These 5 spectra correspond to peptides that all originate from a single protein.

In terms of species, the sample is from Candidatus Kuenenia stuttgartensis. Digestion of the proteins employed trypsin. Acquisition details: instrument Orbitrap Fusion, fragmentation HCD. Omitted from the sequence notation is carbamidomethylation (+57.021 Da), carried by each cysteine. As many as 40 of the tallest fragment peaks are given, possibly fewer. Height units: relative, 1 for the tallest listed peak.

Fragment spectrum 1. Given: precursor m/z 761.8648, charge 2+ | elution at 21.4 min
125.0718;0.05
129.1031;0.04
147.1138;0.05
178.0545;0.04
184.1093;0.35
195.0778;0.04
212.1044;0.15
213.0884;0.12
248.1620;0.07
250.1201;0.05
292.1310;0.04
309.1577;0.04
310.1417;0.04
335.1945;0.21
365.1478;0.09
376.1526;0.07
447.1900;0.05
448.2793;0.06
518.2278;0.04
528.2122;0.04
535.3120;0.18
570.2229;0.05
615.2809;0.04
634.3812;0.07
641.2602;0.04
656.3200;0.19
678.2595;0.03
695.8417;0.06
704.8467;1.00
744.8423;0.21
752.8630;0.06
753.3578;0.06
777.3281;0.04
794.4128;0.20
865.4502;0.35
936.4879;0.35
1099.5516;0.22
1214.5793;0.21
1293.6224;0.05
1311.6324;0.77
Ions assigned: y1 147.11, y2 248.16, y3 335.19, y4 448.28, y5 535.31, y6 634.38, y7 794.41, y8 865.45, y9 936.49, y10 1099.55, y11 1214.58, y12 1311.63, y12^2+ 656.32, y13^2+ 704.85, b2 212.10, b3 309.16, y1-H2O 129.10, y12-H2O 1293.62, y13-H2O^2+ 695.84, b2-NH3 195.08, b3-NH3 292.13, b5-NH3 570.22, b6-NH3 641.26, a2 184.11, precursor-H2O^2+ 752.86, precursor-NH3^2+ 753.36, int. PD 213.09, int. PPD 310.14, int. PDY 376.15, int. PDYA 447.19, int. PDYAA 518.23, int. PPDYAA 615.28, int. PDYAAC 678.26
Leading candidate: NPPDYAACVSISTK [99%]

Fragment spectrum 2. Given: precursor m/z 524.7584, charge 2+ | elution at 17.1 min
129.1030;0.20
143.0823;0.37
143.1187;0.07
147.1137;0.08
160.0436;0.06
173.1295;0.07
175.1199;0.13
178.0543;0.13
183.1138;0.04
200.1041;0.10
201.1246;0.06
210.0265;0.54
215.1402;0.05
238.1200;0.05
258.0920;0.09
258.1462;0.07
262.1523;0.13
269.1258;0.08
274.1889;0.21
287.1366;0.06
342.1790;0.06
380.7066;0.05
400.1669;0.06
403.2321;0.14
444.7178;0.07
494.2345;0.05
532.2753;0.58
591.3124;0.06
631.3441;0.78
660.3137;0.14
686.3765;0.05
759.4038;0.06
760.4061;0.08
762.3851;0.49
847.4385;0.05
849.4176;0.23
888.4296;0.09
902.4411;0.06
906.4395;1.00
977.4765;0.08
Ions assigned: y1 175.12, y2 274.19, y3 403.23, y4 532.28, y5 631.34, y6 762.39, y7 849.42, y8 906.44, y9 977.48, b2 143.08, b3 200.10, b4 287.14, y8-H2O 888.43, y8-H2O^2+ 444.72, b4-H2O 269.13, b5-H2O 400.17
Leading candidate: AAGSMVEEVR [99%]

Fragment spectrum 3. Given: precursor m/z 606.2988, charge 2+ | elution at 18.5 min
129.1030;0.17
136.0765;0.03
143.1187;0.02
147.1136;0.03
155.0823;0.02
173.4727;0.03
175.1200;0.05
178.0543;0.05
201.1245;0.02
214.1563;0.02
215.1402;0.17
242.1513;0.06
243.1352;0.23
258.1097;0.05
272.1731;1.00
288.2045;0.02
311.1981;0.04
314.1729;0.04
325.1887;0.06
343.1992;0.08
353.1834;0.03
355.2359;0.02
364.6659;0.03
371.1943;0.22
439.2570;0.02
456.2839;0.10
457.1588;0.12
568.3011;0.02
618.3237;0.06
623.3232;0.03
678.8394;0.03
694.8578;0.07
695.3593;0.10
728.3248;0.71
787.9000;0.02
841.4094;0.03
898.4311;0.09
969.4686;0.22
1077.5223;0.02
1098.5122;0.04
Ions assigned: y1 175.12, y2 272.17, y6 728.32, y6^2+ 364.67, y7 841.41, y8 898.43, y9 969.47, y10 1098.51, b2 243.14, b3 314.17, b4 371.19, b4-H2O 353.18, a2 215.14, a4 343.20, int. AGI 242.15, int. EAG 258.11, int. PEDD 457.16
Leading candidate: IEAGIPEDDPR [99%]

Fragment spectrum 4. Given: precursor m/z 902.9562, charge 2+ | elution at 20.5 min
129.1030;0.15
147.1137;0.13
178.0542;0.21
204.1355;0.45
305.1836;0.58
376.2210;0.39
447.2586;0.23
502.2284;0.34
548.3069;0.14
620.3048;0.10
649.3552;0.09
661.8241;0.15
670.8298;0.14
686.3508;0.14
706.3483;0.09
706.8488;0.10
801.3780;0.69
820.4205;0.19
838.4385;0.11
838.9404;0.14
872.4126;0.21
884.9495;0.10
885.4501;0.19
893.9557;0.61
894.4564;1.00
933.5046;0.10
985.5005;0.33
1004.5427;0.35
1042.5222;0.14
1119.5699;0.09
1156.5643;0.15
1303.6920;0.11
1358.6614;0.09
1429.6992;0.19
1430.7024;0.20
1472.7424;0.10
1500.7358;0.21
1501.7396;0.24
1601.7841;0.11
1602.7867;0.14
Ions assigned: y1 147.11, y2 204.14, y3 305.18, y4 376.22, y5 447.26, y6 548.31, y7 649.36, y9 820.42, y10 933.50, y11 1004.54, y12 1119.57, y14 1303.69, y17^2+ 838.44, b4 502.23, b6 686.35, b7 801.38, b8 872.41, b9 985.50, b10 1042.52, b11 1156.56, b13 1358.66, b14 1429.70, b15 1500.74, b16 1601.78, y1-H2O 129.10, b12-H2O^2+ 620.30, b13-H2O^2+ 670.83, b14-H2O^2+ 706.35, a15 1472.74, precursor-H2O^2+ 893.96, b14-H2O^2+ isotope 706.85, y17^2+ isotope 838.94, precursor-H2O^2+ isotope 894.46, b14 isotope 1430.70, b15 isotope 1501.74, b16 isotope 1602.79
Leading candidate: ERTDALDALGNTTAATGK [99%]

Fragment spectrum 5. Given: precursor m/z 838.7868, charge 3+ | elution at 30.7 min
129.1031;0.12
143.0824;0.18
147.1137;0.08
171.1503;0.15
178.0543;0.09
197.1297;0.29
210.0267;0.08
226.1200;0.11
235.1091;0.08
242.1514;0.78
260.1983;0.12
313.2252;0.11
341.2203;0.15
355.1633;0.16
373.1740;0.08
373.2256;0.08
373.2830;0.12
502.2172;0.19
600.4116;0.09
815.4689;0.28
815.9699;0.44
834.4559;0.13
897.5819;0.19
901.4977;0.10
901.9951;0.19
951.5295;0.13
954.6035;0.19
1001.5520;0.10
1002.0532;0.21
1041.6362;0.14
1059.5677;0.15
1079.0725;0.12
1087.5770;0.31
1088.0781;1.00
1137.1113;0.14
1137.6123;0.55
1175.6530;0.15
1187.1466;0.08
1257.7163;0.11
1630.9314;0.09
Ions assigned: y1 147.11, y2 260.20, y3 373.28, y5 600.41, y8 897.58, y9 954.60, y10 1041.64, y12 1257.72, y15^2+ 815.47, y17^2+ 901.50, y19^2+ 1001.55, y21^2+ 1087.58, y22^2+ 1137.11, b2 143.08, b3 242.15, b4 341.22, y1-H2O 129.10, y21-NH3^2+ 1079.07, a4 313.23, int. VGDT 373.17, int. PFK 373.23, y15^2+ isotope 815.97, y17^2+ isotope 902.00, y19^2+ isotope 1002.05
Leading candidate: AAVVGDTVGDPFKDTSGPSLNILLK [99%]

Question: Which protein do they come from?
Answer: Putative K(+)-stimulated pyrophosphate-energized sodium pump (ppa, Q1PZR6, Kuenenia stuttgartiensis).

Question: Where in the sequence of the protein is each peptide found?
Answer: IEAGIPEDDPR (280-290), ERTDALDALGNTTAATGK (531-548), AAGSMVEEVR (637-646), NPPDYAACVSISTK (660-673), AAVVGDTVGDPFKDTSGPSLNILLK (749-773).

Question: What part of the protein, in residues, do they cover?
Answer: Coverage 10% (78/800 residues).